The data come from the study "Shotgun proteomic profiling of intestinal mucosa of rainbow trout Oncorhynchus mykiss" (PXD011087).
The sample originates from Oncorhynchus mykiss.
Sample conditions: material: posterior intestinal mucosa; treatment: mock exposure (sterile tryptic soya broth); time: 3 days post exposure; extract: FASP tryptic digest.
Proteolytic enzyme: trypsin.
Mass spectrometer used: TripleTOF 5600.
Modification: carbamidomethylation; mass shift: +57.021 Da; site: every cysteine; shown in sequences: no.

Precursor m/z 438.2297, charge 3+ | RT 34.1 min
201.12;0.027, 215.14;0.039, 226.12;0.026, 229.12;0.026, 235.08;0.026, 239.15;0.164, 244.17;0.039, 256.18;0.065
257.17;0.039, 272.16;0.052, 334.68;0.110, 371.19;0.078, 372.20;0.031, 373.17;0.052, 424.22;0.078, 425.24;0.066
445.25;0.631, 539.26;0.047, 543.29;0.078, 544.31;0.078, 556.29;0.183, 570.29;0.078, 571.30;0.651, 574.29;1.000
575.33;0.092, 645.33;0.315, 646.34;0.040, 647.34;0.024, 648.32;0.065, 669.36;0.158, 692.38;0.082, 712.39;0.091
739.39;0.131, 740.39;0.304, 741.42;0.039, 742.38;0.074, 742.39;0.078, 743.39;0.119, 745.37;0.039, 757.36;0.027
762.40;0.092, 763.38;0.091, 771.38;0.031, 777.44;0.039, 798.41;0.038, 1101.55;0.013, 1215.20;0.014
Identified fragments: 445.25: y(4), 574.29: y(5) +E, 645.33: y(6) +A, 742.38: y(7) +P, 256.18: b(2) +VR, 571.30: b(4) +WE, 334.68: b(5)^2+ +P, 739.39: b(6) +A, 239.15: b(2)-NH3
Rank 1: VRWEPAEGNVR (99%)
Modifications: none | Chemical formula: C57H89N19O17 | Theoretical neutral mass: 1311.6684 Da | Cleavages seen: 5 of 10 | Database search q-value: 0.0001 | Neutral mass: 1311.667 Da | Order not shown by the fragments: V1-R2, W3-E4, G8-R11